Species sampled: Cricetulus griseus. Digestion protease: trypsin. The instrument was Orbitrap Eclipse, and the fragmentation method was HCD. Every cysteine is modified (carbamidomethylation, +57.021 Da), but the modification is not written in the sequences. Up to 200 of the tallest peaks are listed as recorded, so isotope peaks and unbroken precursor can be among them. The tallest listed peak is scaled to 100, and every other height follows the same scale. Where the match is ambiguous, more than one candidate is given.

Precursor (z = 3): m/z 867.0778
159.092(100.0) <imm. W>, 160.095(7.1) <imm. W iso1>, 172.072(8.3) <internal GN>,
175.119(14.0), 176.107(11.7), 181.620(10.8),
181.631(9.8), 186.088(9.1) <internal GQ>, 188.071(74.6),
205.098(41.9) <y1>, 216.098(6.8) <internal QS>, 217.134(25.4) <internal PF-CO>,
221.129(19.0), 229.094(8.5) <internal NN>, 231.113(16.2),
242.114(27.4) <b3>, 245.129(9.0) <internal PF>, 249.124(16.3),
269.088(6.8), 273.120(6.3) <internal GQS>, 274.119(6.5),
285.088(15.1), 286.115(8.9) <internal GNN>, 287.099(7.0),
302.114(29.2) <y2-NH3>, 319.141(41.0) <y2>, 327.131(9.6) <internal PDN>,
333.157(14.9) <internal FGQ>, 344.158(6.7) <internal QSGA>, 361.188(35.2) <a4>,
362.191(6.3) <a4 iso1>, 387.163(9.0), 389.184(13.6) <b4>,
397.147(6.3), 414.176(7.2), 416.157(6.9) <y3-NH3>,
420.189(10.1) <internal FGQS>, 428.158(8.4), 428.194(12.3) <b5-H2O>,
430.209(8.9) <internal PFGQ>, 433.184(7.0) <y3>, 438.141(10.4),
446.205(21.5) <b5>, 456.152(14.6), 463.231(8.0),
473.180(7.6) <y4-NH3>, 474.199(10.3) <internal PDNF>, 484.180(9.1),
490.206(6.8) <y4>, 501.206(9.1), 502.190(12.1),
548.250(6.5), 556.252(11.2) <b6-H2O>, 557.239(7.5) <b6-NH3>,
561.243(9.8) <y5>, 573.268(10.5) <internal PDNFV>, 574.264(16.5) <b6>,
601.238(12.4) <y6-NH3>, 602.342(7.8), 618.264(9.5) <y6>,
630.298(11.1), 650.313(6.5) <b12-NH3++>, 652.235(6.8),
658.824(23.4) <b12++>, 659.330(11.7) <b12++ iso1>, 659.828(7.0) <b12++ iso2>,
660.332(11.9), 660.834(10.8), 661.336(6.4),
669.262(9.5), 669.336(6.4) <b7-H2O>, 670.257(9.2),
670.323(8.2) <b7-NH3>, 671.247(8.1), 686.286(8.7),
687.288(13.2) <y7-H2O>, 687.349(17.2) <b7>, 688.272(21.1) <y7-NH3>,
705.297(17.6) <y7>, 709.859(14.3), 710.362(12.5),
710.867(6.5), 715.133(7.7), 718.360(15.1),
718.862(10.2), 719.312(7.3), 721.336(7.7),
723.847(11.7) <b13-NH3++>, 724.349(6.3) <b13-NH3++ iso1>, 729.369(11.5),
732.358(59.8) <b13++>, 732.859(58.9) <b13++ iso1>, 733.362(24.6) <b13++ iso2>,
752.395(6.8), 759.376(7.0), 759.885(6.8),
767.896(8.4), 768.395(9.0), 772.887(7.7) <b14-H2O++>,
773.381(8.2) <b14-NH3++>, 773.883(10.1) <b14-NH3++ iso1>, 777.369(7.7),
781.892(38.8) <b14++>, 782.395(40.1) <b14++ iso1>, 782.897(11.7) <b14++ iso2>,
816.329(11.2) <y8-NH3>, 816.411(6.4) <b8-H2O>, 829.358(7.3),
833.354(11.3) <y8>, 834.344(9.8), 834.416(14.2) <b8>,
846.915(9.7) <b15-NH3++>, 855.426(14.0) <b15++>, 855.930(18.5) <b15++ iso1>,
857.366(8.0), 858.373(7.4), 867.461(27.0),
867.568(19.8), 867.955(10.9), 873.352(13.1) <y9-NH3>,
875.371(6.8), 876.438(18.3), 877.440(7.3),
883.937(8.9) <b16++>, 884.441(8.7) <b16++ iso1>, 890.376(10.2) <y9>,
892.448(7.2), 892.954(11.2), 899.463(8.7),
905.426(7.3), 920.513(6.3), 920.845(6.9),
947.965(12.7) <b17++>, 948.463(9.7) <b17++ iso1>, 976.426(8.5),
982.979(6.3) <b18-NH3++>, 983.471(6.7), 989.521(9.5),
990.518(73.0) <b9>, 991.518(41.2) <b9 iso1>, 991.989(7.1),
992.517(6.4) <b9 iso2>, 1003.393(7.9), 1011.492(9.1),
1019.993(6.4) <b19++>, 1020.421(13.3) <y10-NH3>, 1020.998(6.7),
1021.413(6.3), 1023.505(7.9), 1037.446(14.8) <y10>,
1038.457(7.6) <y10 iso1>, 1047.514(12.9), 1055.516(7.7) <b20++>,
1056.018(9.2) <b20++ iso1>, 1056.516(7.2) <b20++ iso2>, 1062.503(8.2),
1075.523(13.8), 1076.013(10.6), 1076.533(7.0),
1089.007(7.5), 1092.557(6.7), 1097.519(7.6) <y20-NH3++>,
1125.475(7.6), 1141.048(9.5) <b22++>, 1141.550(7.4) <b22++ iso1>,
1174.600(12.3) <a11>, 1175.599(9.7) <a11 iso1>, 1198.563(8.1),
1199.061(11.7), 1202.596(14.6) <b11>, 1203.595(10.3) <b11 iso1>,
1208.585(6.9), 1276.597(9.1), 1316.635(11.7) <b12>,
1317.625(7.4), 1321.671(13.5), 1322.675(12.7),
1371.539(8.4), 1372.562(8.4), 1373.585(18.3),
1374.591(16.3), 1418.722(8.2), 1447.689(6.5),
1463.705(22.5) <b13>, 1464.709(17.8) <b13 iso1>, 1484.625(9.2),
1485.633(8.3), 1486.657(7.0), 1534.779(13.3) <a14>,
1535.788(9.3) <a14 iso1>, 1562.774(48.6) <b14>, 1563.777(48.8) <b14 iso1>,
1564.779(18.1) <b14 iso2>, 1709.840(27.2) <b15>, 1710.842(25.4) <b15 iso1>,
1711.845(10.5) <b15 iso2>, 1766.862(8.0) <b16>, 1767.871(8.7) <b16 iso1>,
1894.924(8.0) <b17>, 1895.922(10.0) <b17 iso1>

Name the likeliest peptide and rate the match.
SGPFGQIFRPDNFVFGQSGAGNNW
P(correct): 0.99

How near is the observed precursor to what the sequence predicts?
Computed m/z 867.0753, giving +2.9 ppm error.